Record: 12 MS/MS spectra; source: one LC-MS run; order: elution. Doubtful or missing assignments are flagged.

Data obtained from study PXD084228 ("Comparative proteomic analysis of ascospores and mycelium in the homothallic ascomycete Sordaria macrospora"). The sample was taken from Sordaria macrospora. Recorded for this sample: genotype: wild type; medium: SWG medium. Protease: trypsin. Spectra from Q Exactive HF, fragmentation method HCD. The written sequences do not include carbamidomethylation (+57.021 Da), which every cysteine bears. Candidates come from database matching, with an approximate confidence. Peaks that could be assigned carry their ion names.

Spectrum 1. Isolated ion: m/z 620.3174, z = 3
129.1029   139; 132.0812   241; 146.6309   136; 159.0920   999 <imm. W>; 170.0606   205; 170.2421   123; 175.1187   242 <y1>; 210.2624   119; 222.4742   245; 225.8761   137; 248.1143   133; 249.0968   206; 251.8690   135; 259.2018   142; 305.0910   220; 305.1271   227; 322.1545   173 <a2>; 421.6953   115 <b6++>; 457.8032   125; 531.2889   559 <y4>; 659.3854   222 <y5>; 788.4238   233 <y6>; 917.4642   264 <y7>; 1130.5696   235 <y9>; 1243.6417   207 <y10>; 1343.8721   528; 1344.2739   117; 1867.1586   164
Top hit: WYQHLNVEEKENLR picked at isotope +1 (almost certain, 99%)
Matched intensity: 49%; Protein: Importin N-terminal domain-containing protein (SMACR_04697, A0A8S8ZN91)

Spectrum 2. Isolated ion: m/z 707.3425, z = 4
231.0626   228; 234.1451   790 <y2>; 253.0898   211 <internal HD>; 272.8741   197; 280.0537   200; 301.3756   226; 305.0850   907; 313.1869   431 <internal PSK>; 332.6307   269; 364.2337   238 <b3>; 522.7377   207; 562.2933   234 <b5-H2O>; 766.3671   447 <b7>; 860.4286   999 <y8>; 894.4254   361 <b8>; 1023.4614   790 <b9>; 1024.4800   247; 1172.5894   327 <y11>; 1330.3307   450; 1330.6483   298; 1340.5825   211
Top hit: ILHDTADQELTDDGEPSKPDTDVVSK picked at isotope +1 (about even, 60%)

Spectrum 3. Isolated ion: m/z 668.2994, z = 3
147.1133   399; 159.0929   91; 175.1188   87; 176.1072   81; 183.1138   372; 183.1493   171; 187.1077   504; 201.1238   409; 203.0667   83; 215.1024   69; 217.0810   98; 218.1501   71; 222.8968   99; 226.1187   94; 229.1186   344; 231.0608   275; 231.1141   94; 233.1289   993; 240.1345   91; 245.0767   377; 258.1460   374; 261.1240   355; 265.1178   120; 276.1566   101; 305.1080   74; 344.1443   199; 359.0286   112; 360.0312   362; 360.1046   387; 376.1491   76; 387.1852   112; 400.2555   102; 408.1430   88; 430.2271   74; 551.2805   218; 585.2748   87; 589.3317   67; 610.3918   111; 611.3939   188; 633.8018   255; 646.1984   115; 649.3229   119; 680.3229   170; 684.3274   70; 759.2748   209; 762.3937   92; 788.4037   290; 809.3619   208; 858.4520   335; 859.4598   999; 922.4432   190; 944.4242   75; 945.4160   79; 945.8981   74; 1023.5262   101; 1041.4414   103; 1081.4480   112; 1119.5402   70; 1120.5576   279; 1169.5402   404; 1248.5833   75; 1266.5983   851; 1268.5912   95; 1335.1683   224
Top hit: not identified

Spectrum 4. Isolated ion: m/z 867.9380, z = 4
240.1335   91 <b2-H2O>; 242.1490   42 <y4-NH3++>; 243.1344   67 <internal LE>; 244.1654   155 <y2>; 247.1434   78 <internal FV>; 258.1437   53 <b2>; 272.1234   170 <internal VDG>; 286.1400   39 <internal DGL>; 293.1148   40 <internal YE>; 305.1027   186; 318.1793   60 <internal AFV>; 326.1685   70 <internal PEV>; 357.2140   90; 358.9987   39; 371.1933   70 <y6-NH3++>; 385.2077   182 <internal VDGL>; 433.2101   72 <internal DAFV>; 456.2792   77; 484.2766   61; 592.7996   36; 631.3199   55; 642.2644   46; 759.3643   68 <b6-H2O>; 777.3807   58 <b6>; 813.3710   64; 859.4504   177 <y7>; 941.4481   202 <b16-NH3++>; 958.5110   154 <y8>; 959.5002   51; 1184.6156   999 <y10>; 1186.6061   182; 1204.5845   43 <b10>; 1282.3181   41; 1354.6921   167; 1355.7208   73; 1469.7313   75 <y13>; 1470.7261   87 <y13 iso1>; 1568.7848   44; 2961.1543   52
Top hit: EKYEVQLEQGYDAFVVVDGLPEVTEEQKPK picked at isotope +2 (highly likely, 85%)
Matched intensity: 71%; Protein: Eukaryotic translation initiation factor 3 subunit B (PRT1, A0A8S9A3D2)

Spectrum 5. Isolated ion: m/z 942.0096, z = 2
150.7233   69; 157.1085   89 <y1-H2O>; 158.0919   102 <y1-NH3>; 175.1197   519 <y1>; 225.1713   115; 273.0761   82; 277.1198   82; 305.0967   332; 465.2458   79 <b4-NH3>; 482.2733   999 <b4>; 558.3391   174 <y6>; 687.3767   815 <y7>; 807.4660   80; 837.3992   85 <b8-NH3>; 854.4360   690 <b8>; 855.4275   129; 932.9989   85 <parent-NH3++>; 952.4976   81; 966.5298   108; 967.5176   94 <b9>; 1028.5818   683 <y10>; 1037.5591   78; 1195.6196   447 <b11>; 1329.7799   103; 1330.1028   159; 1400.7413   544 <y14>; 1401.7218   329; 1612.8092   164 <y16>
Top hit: RLPDSAVDLIDEAAAAVR picked at isotope +1 (highly likely, 90%)
Matched intensity: 76%; Protein: Clp R domain-containing protein (SMACR_08097, A0A8S8ZQW4)

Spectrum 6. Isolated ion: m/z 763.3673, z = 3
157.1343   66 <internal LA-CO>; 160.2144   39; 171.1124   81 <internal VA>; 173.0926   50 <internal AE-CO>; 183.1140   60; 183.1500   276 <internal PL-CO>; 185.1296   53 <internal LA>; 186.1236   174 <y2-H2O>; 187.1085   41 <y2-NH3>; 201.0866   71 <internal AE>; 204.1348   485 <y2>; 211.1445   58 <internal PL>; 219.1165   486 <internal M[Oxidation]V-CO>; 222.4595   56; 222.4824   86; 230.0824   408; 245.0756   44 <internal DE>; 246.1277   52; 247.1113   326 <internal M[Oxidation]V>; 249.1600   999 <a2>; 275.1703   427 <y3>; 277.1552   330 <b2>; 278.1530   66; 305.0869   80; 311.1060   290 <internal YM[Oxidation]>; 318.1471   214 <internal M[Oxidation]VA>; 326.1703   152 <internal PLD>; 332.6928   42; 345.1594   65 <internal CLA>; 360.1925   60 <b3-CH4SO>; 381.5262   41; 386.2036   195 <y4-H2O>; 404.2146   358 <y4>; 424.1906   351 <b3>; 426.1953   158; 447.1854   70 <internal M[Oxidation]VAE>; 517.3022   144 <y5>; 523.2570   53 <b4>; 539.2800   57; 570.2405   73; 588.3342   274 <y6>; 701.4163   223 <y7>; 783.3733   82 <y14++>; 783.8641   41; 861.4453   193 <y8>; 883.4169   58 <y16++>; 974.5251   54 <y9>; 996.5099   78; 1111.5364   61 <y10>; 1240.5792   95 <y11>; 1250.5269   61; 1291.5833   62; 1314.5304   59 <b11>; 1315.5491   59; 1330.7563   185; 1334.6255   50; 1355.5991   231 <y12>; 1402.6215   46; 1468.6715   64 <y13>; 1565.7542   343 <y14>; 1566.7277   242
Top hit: LYM[Oxidation]VAEPLDEDLCLAIEAGK, carrying a sodium ion in place of a proton (+21.982 Da) at an undetermined site (highly likely, 90%)
Protein: Elongation factor 2 (SMACR_00852, A0A8S9A7J5)

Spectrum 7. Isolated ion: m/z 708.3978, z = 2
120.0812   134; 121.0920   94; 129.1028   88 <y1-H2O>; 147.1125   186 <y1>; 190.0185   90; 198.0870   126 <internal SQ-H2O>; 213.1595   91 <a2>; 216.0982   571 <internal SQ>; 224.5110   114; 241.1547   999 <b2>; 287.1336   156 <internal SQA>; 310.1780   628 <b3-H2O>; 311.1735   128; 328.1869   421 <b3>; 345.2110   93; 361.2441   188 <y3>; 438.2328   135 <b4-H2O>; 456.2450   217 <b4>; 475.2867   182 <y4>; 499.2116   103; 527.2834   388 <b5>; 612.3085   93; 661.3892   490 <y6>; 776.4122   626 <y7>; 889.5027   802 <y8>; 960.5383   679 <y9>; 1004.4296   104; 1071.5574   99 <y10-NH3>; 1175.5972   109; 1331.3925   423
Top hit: [Formyl]-VLSQALDSVNTLK (highly likely, 90%)
Matched intensity: 83%; Protein: Leukotriene A-4 hydrolase homolog (SMACR_09169, A0A8S9A0X3)

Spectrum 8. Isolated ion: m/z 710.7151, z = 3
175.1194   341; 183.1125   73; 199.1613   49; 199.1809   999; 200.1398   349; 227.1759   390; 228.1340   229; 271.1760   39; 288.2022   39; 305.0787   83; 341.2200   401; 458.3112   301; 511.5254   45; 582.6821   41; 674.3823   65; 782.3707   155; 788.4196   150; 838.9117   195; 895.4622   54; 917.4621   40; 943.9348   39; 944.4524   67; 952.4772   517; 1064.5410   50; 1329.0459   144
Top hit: no peptide assigned

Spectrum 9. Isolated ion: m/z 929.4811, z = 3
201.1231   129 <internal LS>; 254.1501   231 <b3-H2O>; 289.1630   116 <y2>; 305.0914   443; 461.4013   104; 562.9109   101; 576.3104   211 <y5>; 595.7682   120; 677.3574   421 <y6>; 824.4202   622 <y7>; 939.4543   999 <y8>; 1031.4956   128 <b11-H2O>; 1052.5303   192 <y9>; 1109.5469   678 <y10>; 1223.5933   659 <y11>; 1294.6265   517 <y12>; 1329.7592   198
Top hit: ALSLSANASFSIESLANGIDFTSSINR picked at isotope +1 (highly likely, 85%)
Matched intensity: 84%; Protein: Ribosome-associated complex subunit SSZ1 (SMACR_01370, A0A8S8ZW18)

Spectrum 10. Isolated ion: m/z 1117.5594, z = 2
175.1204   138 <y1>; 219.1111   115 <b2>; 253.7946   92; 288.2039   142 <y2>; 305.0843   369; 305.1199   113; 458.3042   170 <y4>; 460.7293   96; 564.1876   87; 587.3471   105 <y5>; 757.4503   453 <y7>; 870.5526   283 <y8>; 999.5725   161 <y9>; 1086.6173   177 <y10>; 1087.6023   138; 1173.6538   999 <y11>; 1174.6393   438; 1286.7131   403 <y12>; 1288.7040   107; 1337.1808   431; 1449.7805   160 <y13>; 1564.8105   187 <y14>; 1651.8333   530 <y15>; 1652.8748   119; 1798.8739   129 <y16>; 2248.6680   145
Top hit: FASEFSDYLSSEIGLEAVLR picked at isotope +1 (almost certain, 99%)
Matched intensity: 66%; Protein: Protein transport protein SEC24 (SMACR_03493, A0A8S8ZGI0)

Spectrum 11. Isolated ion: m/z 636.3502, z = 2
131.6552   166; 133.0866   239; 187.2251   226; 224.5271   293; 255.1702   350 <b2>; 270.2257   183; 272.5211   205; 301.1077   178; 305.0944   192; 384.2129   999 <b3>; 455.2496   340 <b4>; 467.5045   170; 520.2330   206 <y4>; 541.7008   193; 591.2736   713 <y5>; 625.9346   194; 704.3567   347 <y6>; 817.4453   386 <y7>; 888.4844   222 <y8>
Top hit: [Formyl]-ILEAILAETDR (highly likely, 90%)
Matched intensity: 61%; Protein: Importin N-terminal domain-containing protein (SMACR_03526, A0A8S9A677)

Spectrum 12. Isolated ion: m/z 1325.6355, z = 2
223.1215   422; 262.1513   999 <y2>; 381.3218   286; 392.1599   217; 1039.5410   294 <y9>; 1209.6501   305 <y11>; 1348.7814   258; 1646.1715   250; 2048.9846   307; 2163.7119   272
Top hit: DALEEFSYDADLAGLSYLVSLDSR picked at isotope +1 (about even, 60%)